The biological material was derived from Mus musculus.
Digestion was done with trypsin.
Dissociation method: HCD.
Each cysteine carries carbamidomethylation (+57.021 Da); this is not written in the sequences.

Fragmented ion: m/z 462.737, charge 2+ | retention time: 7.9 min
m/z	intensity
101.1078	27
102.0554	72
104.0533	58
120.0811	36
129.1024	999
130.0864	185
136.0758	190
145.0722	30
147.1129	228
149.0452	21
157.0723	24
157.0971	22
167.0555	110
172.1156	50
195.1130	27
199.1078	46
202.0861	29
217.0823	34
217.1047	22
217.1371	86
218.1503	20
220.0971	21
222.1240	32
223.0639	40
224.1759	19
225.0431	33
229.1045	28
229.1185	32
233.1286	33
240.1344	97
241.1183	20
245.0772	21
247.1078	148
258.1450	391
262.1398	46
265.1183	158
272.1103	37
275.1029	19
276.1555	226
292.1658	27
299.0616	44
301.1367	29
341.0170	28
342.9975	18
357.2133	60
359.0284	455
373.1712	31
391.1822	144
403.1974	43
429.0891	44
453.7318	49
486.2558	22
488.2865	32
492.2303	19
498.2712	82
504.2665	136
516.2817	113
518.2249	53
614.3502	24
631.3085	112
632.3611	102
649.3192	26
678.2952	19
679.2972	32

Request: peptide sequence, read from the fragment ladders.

The precursor's neutral mass is 923.459 Da, given m/z 462.737 and charge 2+.

The y ions, taken from the C-terminus, build up from water plus a proton (19.018):
y1 147.1129: +128.0951 = K
y2 276.1555: +129.0426 = E
y3 391.1822: +115.0267 = D
y4 504.2665: +113.0843 = L/I
y5 632.3611: +128.0946 = K
From the final y ion to the full peptide (MH+): 292.11 = a gap that could be E + Y

Combined: <292.11>KLDEK. These steps give only the mass of each gap. I and L are not distinguished.

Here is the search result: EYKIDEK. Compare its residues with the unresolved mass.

- EY: calculated 292.106, observed 292.11
Whole peptide: calculated 923.460 Da, measured 923.459.

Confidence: 0.99
Fragment matches: {"y1-18": 129.10, "y2-18": 258.15, "y1": 147.11, "y2": 276.16, "Imm-Y": 136.08, "y1-17": 130.09, "a2": 265.12, "y3": 391.18, "y4": 504.27, "b4-18": 516.28, "b5-18": 631.31, "y5": 632.36, "a1": 102.06, "KID internal": 357.21, "parent-18(2+)": 453.73, "b3-18": 403.20, "DE-28 internal": 217.08, "ID internal": 229.12, "y3-18": 373.17, "YK internal": 292.17, "Imm-K": 101.11, "b5": 649.32, "y5-18": 614.35, "y4-18": 486.26, "DE internal": 245.08, "b2-18": 275.10}